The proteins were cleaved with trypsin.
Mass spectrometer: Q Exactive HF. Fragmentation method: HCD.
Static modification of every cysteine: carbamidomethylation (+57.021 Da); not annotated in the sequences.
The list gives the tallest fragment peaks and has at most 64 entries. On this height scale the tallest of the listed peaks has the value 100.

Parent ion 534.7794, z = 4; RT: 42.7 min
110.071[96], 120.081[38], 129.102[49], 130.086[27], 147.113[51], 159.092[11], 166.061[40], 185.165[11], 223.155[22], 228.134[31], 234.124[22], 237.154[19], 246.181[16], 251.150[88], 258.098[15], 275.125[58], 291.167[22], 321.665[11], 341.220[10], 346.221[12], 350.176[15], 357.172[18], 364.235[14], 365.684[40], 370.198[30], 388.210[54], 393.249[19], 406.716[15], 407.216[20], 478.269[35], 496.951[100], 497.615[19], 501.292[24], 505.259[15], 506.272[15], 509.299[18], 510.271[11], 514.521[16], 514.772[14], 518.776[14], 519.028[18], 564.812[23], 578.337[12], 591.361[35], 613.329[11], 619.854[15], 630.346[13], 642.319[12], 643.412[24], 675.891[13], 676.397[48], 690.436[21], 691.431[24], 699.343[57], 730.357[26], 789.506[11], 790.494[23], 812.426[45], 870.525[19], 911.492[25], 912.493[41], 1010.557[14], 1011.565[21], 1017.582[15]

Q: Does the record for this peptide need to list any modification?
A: Yes, as follows: oxidation on M7.

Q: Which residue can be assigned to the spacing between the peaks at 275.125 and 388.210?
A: The gap comes to 113.085. The residue that fits is leucine or isoleucine (L/I), residue mass 113.084.

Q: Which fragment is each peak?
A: 147.11 = y1 +K | 246.18 = y2 +V | 393.25 = y3 +F | 870.53 = y7 | 1017.58 = y8 +F | 509.30 = y8^2 | 630.35 = y10^2 +NQ | 275.13 = b2 +HH | 388.21 = b3 +I | 501.29 = b4 +L | 251.15 = b4^2 | 730.36 = b6 +ND | 365.68 = b6^2 | 129.10 = y1-18 | 130.09 = y1-17 | 564.81 = y9-17^2 | 370.20 = b3-18 | 357.17 = b6-17^2 | 518.78 = parent-64^4 | 341.22 = internal ILN | 364.24 = internal HIL | 110.07 = immonium H | 120.08 = immonium F | 519.03 = parent-64^4 iso1

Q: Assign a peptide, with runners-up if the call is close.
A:
  HHILNDM[Oxidation]NQFNLHLFVK, 0.90

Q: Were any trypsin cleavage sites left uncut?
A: None present.

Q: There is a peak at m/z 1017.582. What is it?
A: m/z 1017.582 is due to y8, that is, the last 8 residues (FNLHLFVK), charge 1+.

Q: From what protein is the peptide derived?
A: N-myc downstream regulated 1a (NDRG1, A0A8D3AKV6), residues 212 to 228; the same sequence is also encoded elsewhere (other genes: 1).

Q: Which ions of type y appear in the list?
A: y1, y2, y3, y7, y8 and y10.